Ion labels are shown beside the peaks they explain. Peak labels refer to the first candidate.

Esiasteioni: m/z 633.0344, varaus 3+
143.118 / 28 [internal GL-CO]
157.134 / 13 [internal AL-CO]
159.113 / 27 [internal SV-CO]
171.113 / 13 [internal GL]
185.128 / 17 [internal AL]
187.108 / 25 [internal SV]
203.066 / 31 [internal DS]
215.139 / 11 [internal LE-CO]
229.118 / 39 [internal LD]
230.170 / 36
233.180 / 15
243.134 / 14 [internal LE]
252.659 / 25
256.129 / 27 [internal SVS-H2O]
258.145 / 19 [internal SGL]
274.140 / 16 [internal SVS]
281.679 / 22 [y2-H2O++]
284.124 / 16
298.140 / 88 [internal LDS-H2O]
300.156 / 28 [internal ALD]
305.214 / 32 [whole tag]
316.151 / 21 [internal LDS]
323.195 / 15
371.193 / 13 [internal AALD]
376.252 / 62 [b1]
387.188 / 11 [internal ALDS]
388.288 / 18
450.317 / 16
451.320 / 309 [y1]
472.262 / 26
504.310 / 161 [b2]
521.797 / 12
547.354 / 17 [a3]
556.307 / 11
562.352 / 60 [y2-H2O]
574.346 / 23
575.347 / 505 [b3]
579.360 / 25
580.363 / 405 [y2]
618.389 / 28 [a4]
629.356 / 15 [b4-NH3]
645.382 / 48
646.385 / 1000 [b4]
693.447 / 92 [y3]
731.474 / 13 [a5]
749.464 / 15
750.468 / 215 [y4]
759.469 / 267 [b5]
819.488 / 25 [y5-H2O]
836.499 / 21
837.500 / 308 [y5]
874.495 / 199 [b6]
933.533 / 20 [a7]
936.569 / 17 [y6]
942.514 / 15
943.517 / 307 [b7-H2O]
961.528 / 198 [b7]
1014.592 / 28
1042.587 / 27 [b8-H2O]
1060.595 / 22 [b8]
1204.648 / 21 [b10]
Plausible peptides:
1) (+304.21)-AQAALDSVSGLEK(+304.21) - 99%
Elemental formula: C70[13C]14H143N17[15N]4O27 | Precursor mass error: +0.0 ppm | Matched intensity: 93% | Bonds covered: 12 of 12 | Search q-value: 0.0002

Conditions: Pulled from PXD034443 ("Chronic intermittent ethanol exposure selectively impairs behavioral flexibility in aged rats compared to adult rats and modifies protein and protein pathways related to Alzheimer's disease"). Taxon: Rattus norvegicus. Protein cleavage by trypsin. Data acquired on Q Exactive HF.